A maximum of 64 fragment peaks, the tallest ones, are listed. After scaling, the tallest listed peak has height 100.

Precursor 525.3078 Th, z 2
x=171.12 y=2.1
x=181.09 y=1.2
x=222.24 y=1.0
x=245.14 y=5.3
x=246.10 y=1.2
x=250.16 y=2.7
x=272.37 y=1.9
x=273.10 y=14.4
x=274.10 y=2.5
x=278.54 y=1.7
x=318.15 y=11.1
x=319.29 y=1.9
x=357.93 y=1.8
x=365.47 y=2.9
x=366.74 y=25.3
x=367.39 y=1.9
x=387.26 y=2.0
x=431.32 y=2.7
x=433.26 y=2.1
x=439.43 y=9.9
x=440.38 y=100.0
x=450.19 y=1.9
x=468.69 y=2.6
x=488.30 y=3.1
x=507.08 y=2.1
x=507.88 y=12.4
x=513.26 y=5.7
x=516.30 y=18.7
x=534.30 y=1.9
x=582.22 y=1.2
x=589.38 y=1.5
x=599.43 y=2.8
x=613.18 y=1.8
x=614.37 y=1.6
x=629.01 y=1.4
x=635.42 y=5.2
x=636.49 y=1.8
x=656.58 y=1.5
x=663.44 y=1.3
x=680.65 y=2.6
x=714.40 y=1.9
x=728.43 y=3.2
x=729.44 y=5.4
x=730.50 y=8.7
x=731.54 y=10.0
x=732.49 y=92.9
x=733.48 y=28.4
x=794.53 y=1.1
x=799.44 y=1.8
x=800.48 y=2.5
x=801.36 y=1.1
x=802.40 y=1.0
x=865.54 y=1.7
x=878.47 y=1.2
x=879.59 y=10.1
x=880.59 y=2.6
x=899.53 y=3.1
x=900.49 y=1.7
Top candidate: GLFPFTHVK(+4) 0.99
Elemental formula: C52H72[2H]4N12O11 | Calculated mass: 1048.6008 Da | Share of listed intensity explained: 69% | Bond coverage: 5 of 8 | Protein match: Crk-like protein (CRKL, P46109) | Protein positions: 284-292 | Species: Homo sapiens | Neutral mass: 1048.601 Da | Order not fixed by the main ion series: G1-L2, P4-F5, T6-H7
Fragment matches: 171.12 = b2 | 250.16 = y2 | 318.15 = b3 | 366.74 = y6++ | 431.32 = y7-H2O++ | 440.38 = y7++ | 488.30 = y4 | 516.30 = parent-H2O++ | 732.49 = y6 | 733.48 = y6 13C | 800.48 = b7 | 801.36 = b7 13C | 879.59 = y7 | 880.59 = y7 13C | 899.53 = b8 | 900.49 = b8 13C

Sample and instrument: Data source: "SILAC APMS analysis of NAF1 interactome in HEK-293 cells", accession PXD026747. The sample was obtained from Homo sapiens. Protein digestion was performed with trypsin. Analysis was carried out on LTQ Orbitrap Elite. Fragment m/z values are accurate only to about 0.5.